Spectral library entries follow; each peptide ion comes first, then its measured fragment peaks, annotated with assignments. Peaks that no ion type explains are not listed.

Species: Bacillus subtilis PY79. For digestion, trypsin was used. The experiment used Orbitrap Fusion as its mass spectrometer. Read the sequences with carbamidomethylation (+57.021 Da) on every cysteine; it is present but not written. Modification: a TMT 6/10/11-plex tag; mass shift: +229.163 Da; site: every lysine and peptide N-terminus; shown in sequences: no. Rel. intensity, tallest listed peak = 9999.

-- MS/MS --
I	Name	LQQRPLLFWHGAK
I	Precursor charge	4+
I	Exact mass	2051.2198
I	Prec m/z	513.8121
1225.761;9999 "b8"
504.336;9638 "y3"
1197.771;7836 "a8"
1078.698;6000 "b7"
1383.850;5908 "a9"
110.071;5483 "imm(H)"
641.396;4157 "y4"
159.092;3899 "imm(W)"
1050.704;3798 "a7"
1411.846;3676 "b9"
376.277;2990 "y1"
230.171;2954 "cleaved tag"
447.314;1988 "y2"
965.614;1927 "b6"
120.081;1382 "imm(F)"
937.616;1136 "a6"
755.473;986 "b4"
343.255;770 "b1"
471.314;674 "b2"
738.450;625 "b4-NH3"
948.586;478 "b6-NH3"
835.501;426 "b5-NH3"
315.261;390 "a1"
195.088;355 "internal HG"
1061.673;314 "b7-NH3"
183.150;300 "internal PL-CO"
211.145;275 "internal PL"
827.475;255 "y5"
Match confidence: 99%

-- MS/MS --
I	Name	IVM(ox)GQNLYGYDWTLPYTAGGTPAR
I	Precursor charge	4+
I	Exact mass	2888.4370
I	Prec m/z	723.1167
230.171;9999 "cleaved tag"
990.503;9705 "y10"
1001.568;5800 "b7"
888.485;5701 "b6"
136.076;5181 "imm(Y)"
730.387;3987 "y8"
558.302;3758 "y6"
589.360;3228 "b3"
629.339;3115 "y7"
442.324;2785 "b2"
159.092;2681 "imm(W)"
774.438;2236 "b5"
343.256;1956 "b1"
893.450;1906 "y9"
937.567;1879 "b7-CH4SO"
824.485;1853 "b6-CH4SO"
315.260;1588 "a1"
646.383;1487 "b4"
326.183;1475 "y3-NH3"
972.499;1450 "y10-H2O"
175.119;1354 "y1"
270.146;1319 "internal TPA"
101.071;1181 "imm(Q)"
Match confidence: 99%

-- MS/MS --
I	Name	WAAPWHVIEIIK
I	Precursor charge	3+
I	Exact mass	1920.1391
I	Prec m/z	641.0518
841.459;9999 "b5"
558.326;8364 "b3"
110.072;8099 "imm(H)"
376.277;7165 "y1"
489.362;5302 "y2"
230.171;5211 "cleaved tag"
844.574;4880 "y5"
950.524;4820 "a6"
978.517;4403 "b6"
813.464;3642 "a5"
731.489;3630 "y4"
602.446;2561 "y3"
487.288;2216 "b2"
655.380;1919 "b4"
943.642;1709 "y6"
416.251;1088 "b1"
1077.588;1057 "b7"
713.479;554 "y4-H2O"
Match confidence: 99%